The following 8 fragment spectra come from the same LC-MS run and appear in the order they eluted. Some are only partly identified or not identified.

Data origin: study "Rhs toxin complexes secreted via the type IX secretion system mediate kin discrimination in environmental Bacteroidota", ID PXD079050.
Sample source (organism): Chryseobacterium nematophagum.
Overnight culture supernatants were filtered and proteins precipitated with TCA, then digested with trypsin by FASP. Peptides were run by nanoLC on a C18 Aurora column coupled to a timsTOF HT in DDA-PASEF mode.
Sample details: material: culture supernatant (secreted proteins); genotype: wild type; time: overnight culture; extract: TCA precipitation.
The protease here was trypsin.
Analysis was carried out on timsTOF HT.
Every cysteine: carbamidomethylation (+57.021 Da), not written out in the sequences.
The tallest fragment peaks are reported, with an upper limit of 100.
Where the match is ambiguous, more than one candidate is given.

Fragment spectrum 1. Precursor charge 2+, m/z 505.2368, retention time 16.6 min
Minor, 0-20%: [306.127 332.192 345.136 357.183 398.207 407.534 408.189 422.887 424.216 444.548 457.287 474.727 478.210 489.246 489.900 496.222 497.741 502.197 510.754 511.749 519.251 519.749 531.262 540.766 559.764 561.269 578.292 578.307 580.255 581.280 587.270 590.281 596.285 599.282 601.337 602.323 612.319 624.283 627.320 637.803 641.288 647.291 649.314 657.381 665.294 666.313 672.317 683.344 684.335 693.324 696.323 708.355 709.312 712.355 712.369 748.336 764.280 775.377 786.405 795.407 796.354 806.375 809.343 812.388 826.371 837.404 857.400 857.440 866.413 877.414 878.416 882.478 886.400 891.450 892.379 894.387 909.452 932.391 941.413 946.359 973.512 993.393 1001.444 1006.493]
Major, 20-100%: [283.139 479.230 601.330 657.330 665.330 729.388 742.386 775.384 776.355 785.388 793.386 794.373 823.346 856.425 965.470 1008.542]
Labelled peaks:
332.192 y3 +GQK
479.230 y4 +M[Oxidation]
578.292 y5 +V
665.330 y6 +S
793.386 y7 +Q
345.136 b3 +SEQ
561.269 y5-NH3
601.330 y6-CH4SO
729.388 y7-CH4SO
775.377 y7-H2O
776.355 y7-NH3
496.222 parent-H2O 2+
Potential peptides:
1. SEQSVM[Oxidation]GQK (prob. 99%)
Mods: oxidation on M6
Theoretical neutral mass: 1008.4546 Da
Order taken from the database: S1-E2, G7-K9

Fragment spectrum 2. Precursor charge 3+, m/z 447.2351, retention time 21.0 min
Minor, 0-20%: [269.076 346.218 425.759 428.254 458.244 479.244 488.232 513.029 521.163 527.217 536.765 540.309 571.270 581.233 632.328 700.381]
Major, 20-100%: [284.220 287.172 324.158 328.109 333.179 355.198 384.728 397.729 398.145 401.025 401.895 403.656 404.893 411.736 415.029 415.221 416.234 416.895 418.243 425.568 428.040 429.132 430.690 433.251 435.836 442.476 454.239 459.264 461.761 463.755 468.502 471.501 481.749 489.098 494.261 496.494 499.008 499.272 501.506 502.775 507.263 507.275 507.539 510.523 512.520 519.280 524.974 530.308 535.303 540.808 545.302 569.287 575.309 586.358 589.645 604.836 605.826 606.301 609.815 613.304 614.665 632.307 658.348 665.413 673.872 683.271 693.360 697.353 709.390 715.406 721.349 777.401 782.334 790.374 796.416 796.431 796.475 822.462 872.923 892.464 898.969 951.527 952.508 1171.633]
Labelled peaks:
494.261 y4
709.390 y6 +SK
355.198 y6 2+
822.462 y7 +I
411.736 y7 2+
951.527 y8 +E
540.309 y9 2+ +K
604.836 y10 2+ +E
613.304 b5-H2O
Potential peptides:
1. MEKEISKAEFK (prob. 90%)
Mods: none
Theoretical neutral mass: 1338.6853 Da
Order taken from the database: S6-K7, A8-K11

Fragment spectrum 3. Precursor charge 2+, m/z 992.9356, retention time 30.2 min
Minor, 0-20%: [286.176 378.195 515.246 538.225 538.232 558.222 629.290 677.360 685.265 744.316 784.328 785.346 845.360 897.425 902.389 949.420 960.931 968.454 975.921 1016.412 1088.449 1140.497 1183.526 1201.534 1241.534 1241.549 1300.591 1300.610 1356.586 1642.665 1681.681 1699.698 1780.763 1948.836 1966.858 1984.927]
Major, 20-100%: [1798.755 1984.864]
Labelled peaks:
378.195 y4
538.232 y5 +C
685.265 y6 +M[Oxidation]
784.328 y7 +V
897.425 y8 +L
968.454 y9 +A
1140.497 y11 +GD
1241.549 y12 +T
1356.586 y13 +D
1642.665 y17
1699.698 y18 +G
1798.755 y19 +V
949.420 y20 2+ +V
286.176 b3 +SVV
515.246 b6 +GGD
629.290 b8 +GG
744.316 b9 +D
845.360 b10 +T
902.389 b11 +G
1088.449 b13 +DA
1201.534 b14 +L
1300.610 b15 +V
1681.681 y18-H2O
1780.763 y19-H2O
1183.526 b14-H2O
960.931 parent-CH4SO 2+
1984.864 parent
Potential peptides:
1. SVVGGDGGDTGDALVM[Oxidation]CGSSK (prob. 99%)
Mods: oxidation on M16
Theoretical neutral mass: 1983.8514 Da
Order taken from the database: G5-D6, G18-K21

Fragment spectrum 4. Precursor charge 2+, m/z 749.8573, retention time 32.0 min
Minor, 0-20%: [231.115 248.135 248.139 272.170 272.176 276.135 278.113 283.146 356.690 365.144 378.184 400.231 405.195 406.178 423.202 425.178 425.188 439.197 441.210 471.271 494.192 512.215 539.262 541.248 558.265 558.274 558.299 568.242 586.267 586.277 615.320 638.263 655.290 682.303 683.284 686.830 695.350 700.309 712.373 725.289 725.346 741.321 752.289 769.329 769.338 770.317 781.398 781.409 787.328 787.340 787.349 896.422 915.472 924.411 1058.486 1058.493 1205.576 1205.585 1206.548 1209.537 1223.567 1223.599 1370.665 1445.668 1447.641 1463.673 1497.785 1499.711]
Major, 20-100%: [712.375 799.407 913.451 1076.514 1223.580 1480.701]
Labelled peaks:
272.170 y2 +PR
400.231 y3 +Q
471.271 y4 +A
558.299 y5 +S
615.320 y6 +G
712.373 y7 +P
356.690 y7 2+
799.407 y8 +S
913.451 y9 +N
1076.514 y10 +Y
1223.580 y11 +F
276.135 b2 +QF
423.202 b3 +F
586.267 b4 +Y
700.309 b5 +N
787.340 b6 +S
695.350 y7-NH3
781.398 y8-H2O
896.422 y9-NH3
1058.493 y10-H2O
1205.576 y11-H2O
1206.548 y11-NH3
405.195 b3-H2O
406.178 b3-NH3
682.303 b5-H2O
683.284 b5-NH3
769.329 b6-H2O
770.317 b6-NH3
1209.537 b11-H2O
248.139 a2
558.274 a4
278.113 YN internal
365.144 YNS internal
441.210 PGSAQ internal
512.215 FYNS internal
Potential peptides:
1. QFFYNSPGSAQPR (prob. 99%)
Mods: none
Theoretical neutral mass: 1497.7001 Da
Order taken from the database: Q1-F2, P12-R13

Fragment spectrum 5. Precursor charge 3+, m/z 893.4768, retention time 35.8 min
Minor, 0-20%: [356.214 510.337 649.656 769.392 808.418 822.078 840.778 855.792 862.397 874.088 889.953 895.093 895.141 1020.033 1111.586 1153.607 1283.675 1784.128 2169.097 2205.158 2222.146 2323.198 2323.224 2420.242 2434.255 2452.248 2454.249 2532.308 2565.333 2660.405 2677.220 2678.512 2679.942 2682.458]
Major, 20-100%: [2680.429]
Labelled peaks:
510.337 y4
2222.146 y19
1111.586 y19 2+
2323.198 y20 +T
2452.248 y21 +E
2565.333 y22 +I
356.214 b3 +LIE
2169.097 b19
2532.308 b22 +HLL
2205.158 y19-NH3
1153.607 y20-NH3 2+
2434.255 y21-H2O
Potential peptides:
1. LIETPSVKDEMNGTFRVNHHLLK (prob. 90%)
Mods: none
Theoretical neutral mass: 2677.4010 Da
Order taken from the database: P5-H19, H20-L22

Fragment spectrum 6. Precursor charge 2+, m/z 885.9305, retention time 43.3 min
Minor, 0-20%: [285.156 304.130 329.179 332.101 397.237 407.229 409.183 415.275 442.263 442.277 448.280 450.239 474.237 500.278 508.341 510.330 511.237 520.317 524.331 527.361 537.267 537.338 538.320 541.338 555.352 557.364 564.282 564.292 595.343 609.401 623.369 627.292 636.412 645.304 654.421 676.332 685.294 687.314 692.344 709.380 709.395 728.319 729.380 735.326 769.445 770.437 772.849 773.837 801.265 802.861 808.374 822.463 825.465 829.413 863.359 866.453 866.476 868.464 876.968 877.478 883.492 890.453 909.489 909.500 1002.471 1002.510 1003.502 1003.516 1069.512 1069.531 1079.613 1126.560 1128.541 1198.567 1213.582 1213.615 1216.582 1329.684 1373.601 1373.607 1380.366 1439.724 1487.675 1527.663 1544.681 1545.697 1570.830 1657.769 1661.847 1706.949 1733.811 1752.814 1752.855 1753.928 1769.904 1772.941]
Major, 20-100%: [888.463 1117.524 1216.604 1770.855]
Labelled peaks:
448.280 y4
595.343 y5 +F
709.395 y6 +N
822.463 y7 +L
909.500 y8 +S
1069.531 y9 +C
1126.560 y10 +G
1213.582 y11 +S
1373.607 y12 +C
687.314 y12 2+
1487.675 y13 +N
1544.681 y14 +G
772.849 y14 2+
1657.769 y15 +L
645.304 b6
735.326 y13-H2O 2+
1527.663 y14-NH3
627.292 b6-H2O
685.294 b7-NH3
1770.855 parent
Potential peptides:
1. LLGNCSGCSLNFSTLK (prob. 99%)
Mods: only the fixed ones
Theoretical neutral mass: 1769.8440 Da
Order taken from the database: S13-K16
Likely interfering peptide: LSLQIVDNPVQNGM[Oxidation]VK [z=2] - b4 442.263, y4 450.239, b5 555.352, y5 564.282, b6 654.421, y6 692.344, b7 769.445, b8 883.492, y8 888.463, y9 1002.510, b10 1079.613, y11 1216.604, y12 1329.684, y14 1570.830

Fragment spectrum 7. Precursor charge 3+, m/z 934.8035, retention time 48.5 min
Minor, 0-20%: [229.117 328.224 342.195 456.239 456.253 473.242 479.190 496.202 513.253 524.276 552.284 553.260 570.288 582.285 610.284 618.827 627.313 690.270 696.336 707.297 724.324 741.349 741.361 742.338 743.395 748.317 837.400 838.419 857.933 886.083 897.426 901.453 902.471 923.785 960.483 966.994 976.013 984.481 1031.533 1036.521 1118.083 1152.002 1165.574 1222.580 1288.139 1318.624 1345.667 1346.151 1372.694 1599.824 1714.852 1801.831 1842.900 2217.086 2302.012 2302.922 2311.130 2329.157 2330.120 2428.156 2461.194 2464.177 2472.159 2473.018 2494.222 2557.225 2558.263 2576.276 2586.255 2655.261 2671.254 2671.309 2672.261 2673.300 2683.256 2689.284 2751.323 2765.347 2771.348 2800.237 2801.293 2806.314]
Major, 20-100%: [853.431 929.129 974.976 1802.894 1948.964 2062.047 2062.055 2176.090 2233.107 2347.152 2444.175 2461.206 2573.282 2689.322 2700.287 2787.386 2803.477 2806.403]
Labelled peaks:
473.242 y3 +YYK
960.483 y7
1372.694 y10 +HFK
743.395 y11 2+ +I
1599.824 y12 +N
857.933 y13 2+ +D
901.453 y14 2+ +S
1948.964 y15 +F
974.976 y15 2+
2062.047 y16 +I
1031.533 y16 2+
2176.090 y17 +N
2233.107 y18 +G
2347.152 y19 +N
2461.194 y20 +N
2689.322 y22 +DL
229.117 b2 +ID
456.239 b4 +LN
570.288 b5 +N
627.313 b6 +G
741.349 b7 +N
1714.852 b15
1842.900 b16 +K
2217.086 b19 +PNY
2330.120 b20 +I
1165.574 b20 2+
2329.157 y19-H2O
2444.175 y20-NH3
1222.580 y20-NH3 2+
2557.225 y21-NH3
2671.309 y22-H2O
2672.261 y22-NH3
552.284 b5-H2O
553.260 b5-NH3
610.284 b6-NH3
724.324 b7-NH3
837.400 b8-NH3
984.481 b9-NH3
929.129 parent-NH3 3+
Potential peptides:
1. IDLNNGNIFSDNIHFKPNYIYYK (prob. 99%)
Mods: none
Theoretical neutral mass: 2801.3813 Da
Order taken from the database: H14-F15, P17-Y19, Y21-K23

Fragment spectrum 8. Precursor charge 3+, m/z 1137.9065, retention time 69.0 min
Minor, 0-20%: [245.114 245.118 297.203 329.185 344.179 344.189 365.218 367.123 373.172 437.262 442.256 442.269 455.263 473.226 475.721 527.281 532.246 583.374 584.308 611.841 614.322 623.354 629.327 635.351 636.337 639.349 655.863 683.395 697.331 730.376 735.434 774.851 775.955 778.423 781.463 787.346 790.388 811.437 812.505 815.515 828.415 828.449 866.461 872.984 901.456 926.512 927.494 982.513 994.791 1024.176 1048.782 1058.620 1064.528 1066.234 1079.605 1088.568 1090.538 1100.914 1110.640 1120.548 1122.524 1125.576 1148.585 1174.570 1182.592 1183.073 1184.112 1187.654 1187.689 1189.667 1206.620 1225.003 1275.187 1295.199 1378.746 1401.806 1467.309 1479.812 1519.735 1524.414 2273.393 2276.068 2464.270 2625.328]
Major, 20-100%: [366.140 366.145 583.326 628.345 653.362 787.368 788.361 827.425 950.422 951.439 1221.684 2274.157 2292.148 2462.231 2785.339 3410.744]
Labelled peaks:
532.246 y4
787.368 y7 +PTG
950.422 y8 +Y
475.721 y8 2+
1120.548 y10 +AV
329.185 b3 +TNI
442.269 b4 +I
628.345 b5 +W
2292.148 b20
2462.231 b22 +AV
2625.328 b23 +Y
2274.157 b20-H2O
344.179 LTE internal
Potential peptides:
1. TNIIWPGSFIQSETFLTENLAVYPTGENNR (prob. 60%)